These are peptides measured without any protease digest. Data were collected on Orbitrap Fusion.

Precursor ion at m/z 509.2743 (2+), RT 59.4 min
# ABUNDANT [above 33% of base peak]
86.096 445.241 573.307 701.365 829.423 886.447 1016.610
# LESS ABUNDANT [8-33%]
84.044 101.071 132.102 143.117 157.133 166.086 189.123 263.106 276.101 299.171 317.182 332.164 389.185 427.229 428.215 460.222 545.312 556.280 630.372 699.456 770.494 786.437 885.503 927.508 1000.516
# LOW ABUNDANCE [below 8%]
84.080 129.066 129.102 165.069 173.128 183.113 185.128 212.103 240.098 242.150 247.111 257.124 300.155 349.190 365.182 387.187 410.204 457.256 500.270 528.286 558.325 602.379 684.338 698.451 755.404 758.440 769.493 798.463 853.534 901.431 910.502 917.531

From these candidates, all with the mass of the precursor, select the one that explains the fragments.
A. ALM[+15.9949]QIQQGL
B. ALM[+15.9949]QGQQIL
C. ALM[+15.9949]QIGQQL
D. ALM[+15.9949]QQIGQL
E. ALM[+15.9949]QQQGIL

Answer: A
Matched b and y ions: 12 for A, 6 for B, 8 for C, 8 for D and 6 for E.

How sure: 0.99
Assignments: 84.04 -> imm(Q-17); 86.10 -> imm(L/I); 101.07 -> imm(Q); 132.10 -> y1; 157.13 -> a2; 185.13 -> b2; 189.12 -> y2; 242.15 -> int QI; 257.12 -> int QQ; 276.10 -> int M[+15.9949]Q; 299.17 -> y3-18; 300.16 -> y3-17; 317.18 -> y3; 332.16 -> b3; 389.19 -> int LM[+15.9949]Q; 427.23 -> y4-18; 428.22 -> y4-17; 445.24 -> y4; 460.22 -> b4; 500.27 -> precursor-18^2; 545.31 -> a5; 556.28 -> b5-17; 558.33 -> y5; 573.31 -> b5; 684.34 -> b6-17; 701.37 -> b6; 829.42 -> b7; 886.45 -> b8